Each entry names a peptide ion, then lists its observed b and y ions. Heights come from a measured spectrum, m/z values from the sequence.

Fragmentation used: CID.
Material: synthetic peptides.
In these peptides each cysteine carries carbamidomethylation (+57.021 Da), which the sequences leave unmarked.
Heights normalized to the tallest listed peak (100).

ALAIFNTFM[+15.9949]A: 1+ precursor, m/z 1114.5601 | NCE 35
(369.250,3) "b4"
(384.159,10) "y3"
(485.206,12) "y4"
(516.318,12) "b5"
(599.249,61) "y5"
(630.361,10) "b6"
(731.409,48) "b7"
(746.318,78) "y6"
(859.402,55) "y7"
(878.477,72) "b8"
(930.439,41) "y8"
(1025.512,100) "b9"
(1043.523,3) "y9"

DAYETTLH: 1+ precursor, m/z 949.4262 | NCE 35
(269.161,11) "y2"
(350.135,14) "b3"
(370.208,32) "y3"
(471.256,59) "y4"
(479.177,57) "b4"
(580.225,27) "b5"
(600.299,30) "y5"
(681.273,73) "b6"
(763.362,49) "y6"
(794.357,73) "b7"
(834.399,100) "y7"

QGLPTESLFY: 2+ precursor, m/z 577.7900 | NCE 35
(182.081,25) "y1"
(186.087,1) "b2"
(299.171,12) "b3"
(329.150,48) "y2"
(396.224,7) "b4"
(442.234,5) "y3"
(497.272,8) "b5"
(529.266,21) "y4"
(626.314,22) "b6"
(658.308,8) "y5"
(713.346,9) "b7"
(826.430,78) "b8"
(856.409,13) "y7"
(973.499,100) "b9"
(1026.514,1) "y9"

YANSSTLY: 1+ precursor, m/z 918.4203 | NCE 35
(349.151,6) "b3"
(436.183,10) "b4"
(483.245,2) "y4"
(523.215,10) "b5"
(570.277,8) "y5"
(624.262,20) "b6"
(684.320,74) "y6"
(737.346,100) "b7"
(755.357,2) "y7"

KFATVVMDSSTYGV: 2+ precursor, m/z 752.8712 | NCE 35
(276.171,2) "b2"
(338.171,18) "y3"
(347.208,6) "b3"
(439.219,9) "y4"
(448.255,10) "b4"
(490.250,4) "b9²⁺"
(526.251,10) "y5"
(547.324,75) "b5"
(584.289,5) "b11²⁺"
(613.283,18) "y6"
(646.392,100) "b6"
(665.821,21) "b12²⁺"
(694.332,62) "b13²⁺"
(728.310,32) "y7"
(777.433,72) "b7"
(859.350,88) "y8"
(892.460,34) "b8"
(958.419,88) "y9"
(979.492,19) "b9"
(1057.487,11) "y10"
(1066.524,17) "b10"
(1158.535,9) "y11"
(1167.571,56) "b11"
(1229.572,5) "y12"
(1330.635,20) "b12"
(1387.656,3) "b13"

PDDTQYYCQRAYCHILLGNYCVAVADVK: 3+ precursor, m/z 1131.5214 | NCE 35
(361.208,2) "y3"
(429.162,1) "b4"
(432.245,5) "y4"
(531.314,3) "y5"
(557.220,7) "b5"
(569.782,2) "y10²⁺"
(602.351,3) "y6"
(654.834,1) "y12²⁺"
(664.272,2) "b10²⁺"
(699.791,1) "b11²⁺"
(701.419,2) "y7"
(711.376,2) "y13²⁺"
(720.284,3) "b6"
(836.448,4) "y15²⁺"
(861.450,10) "y8"
(883.347,10) "b7"
(916.463,13) "y16²⁺"
(929.867,51) "b14²⁺"
(986.409,64) "b15²⁺"
(997.995,4) "y17²⁺"
(1024.513,11) "y9"
(1033.514,6) "y18²⁺"
(1043.377,77) "b8"
(1099.493,100) "b17²⁺"
(1111.564,6) "y19²⁺"
(1138.556,3) "y10"
(1171.436,1) "b9"
(1175.593,2) "y20²⁺"
(1185.026,6) "b19²⁺"
(1195.578,44) "y11"
(1255.609,7) "y21²⁺"
(1266.557,16) "b20²⁺"
(1308.662,34) "y12"
(1327.537,3) "b10"
(1337.140,6) "y22²⁺"
(1346.573,7) "b21²⁺"
(1396.107,6) "b22²⁺"
(1398.574,3) "b11"
(1418.672,10) "y23²⁺"
(1421.746,38) "y13"
(1431.625,13) "b23²⁺"
(1481.159,22) "b24²⁺"
(1482.701,4) "y24²⁺"
(1516.678,14) "b25²⁺"
(1533.225,2) "y25²⁺"
(1534.830,9) "y14"
(1561.638,4) "b12"
(1574.192,54) "b26²⁺"
(1623.726,8) "b27²⁺"
(1648.252,2) "y27²⁺"
(1671.889,2) "y15"
(1721.668,3) "b13"
(1971.811,2) "b15"

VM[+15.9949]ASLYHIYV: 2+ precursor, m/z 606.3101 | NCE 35
(247.111,27) "b2"
(281.150,37) "y2"
(318.148,16) "b3"
(394.234,5) "y3"
(405.180,5) "b4"
(409.697,27) "b7²⁺"
(447.740,1) "y7²⁺"
(466.239,67) "b8²⁺"
(483.258,4) "y8²⁺"
(518.264,10) "b5"
(531.293,18) "y4"
(547.771,100) "b9²⁺"
(556.776,17) "y9²⁺"
(681.328,6) "b6"
(694.356,29) "y5"
(807.440,12) "y6"
(818.387,17) "b7"
(894.472,28) "y7"
(931.471,63) "b8"
(965.509,92) "y8"
(1094.534,9) "b9"
(1112.544,5) "y9"